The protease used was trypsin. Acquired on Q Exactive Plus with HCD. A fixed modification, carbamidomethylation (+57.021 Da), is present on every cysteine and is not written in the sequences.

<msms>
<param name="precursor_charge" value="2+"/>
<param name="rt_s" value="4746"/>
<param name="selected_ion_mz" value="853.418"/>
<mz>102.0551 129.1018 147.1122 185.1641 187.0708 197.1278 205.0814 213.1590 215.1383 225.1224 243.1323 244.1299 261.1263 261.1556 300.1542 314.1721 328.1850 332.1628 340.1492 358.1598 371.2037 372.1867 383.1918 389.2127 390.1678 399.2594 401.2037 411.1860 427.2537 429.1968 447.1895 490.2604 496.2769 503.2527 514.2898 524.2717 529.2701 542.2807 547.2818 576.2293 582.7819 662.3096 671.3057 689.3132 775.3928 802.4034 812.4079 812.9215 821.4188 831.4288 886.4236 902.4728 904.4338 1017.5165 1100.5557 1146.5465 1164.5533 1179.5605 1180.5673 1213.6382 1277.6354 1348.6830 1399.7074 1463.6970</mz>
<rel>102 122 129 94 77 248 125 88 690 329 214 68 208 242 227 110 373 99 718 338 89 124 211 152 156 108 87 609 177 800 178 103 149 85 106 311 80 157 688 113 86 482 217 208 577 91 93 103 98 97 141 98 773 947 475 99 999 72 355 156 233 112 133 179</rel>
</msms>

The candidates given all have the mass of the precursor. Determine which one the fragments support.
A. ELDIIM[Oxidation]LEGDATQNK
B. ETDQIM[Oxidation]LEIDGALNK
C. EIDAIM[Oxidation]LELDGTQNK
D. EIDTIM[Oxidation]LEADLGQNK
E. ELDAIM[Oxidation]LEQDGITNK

Result: C, EIDAIM[Oxidation]LELDGTQNK. Matched b and y ions by option: 8 for A, 2 for B, 20 for C, 7 for D and 16 for E.

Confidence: 99%
Fragment matches: a1 102.0551 | y1-H2O 129.1018 | y1 147.1122 | internal DA 187.0708 | a2 215.1383 | b2-H2O 225.1224 | b2 243.1323 | y2-NH3 244.1299 | internal IM[Oxidation] 261.1263 | y2 261.1556 | internal IDA 300.1542 | internal AIM[Oxidation] 332.1628 | b3-H2O 340.1492 | b3 358.1598 | y3-H2O 371.2037 | y3-NH3 372.1867 | y3 389.2127 | internal M[Oxidation]LE 390.1678 | a4 401.2037 | b4-H2O 411.1860 | b4 429.1968 | internal DAIM[Oxidation] 447.1895 | y4 490.2604 | internal IM[Oxidation]LE 503.2527 | b5-H2O 524.2717 | y5-H2O 529.2701 | b5 542.2807 | y5 547.2818 | y10(2+) 582.7819 | y6 662.3096 | b6-H2O 671.3057 | b6 689.3132 | y7 775.3928 | b7 802.4034 | prec-CH4SO(2+) 821.4188 | y8-H2O 886.4236 | y8 904.4338 | y9 1017.5165 | y10-CH4SO 1100.5557 | y10-H2O 1146.5465 | y10 1164.5533 | y11-CH4SO 1213.6382 | y11 1277.6354 | y12 1348.6830 | y13-CH4SO 1399.7074 | y13 1463.6970